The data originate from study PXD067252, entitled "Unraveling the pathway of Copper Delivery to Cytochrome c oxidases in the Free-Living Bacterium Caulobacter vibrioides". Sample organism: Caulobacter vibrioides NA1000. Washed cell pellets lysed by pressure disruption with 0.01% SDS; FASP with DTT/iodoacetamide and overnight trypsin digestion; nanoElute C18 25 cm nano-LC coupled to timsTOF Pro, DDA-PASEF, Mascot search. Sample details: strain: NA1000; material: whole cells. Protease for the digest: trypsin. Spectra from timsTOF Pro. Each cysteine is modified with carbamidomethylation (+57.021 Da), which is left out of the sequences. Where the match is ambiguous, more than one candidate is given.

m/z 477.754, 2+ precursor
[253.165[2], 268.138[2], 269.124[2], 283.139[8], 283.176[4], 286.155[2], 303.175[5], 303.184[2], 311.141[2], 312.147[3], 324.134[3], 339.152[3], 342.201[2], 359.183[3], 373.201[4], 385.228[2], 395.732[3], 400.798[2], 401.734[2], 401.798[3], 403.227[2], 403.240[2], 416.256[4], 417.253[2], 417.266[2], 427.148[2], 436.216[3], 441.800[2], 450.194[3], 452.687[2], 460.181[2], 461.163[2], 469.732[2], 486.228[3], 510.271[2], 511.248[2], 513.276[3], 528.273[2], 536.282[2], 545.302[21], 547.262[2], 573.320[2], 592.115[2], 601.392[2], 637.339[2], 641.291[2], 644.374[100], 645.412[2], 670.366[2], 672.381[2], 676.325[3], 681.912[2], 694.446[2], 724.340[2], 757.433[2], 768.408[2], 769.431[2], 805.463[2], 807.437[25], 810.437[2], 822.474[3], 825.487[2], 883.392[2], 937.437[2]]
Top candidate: FYVELQR, probability 0.99
Modifications: none; Matched intensity: 58%; Bonds covered: 5 of 6; Organism: Caulobacter vibrioides; Precursor neutral mass: 953.493 Da
Peak labels:
- 283.139: a2
- 286.155: y2-17
- 303.175: y2
- 311.141: b2
- 342.201: internal VEL
- 416.256: y3
- 528.273: y4-17
- 545.302: y4
- 644.374: y5
- 807.437: y6